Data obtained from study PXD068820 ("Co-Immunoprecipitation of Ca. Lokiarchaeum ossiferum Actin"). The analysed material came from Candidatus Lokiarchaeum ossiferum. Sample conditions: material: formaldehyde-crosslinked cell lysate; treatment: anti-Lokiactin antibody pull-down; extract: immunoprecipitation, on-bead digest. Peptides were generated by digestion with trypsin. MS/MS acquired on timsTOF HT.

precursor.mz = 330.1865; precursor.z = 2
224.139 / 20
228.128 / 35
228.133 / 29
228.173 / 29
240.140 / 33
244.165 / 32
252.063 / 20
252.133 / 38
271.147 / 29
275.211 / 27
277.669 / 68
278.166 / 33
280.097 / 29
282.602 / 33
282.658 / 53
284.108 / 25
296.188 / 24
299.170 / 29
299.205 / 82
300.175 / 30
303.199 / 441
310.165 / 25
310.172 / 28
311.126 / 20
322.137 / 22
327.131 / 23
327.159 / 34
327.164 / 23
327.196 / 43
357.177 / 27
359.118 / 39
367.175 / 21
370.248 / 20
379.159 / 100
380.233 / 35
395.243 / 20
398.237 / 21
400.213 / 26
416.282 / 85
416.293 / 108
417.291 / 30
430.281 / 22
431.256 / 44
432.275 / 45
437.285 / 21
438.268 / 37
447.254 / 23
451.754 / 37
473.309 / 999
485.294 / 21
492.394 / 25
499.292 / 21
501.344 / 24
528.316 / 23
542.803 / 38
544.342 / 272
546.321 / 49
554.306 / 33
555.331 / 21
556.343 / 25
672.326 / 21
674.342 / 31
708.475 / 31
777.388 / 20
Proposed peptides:
- DAGIGVK, 80%
Explained peaks: 228.133 [internal GIG], 299.170 [internal AGIG], 303.199 [y3], 357.177 [b4], 416.282 [y4], 473.309 [y5], 544.342 [y6]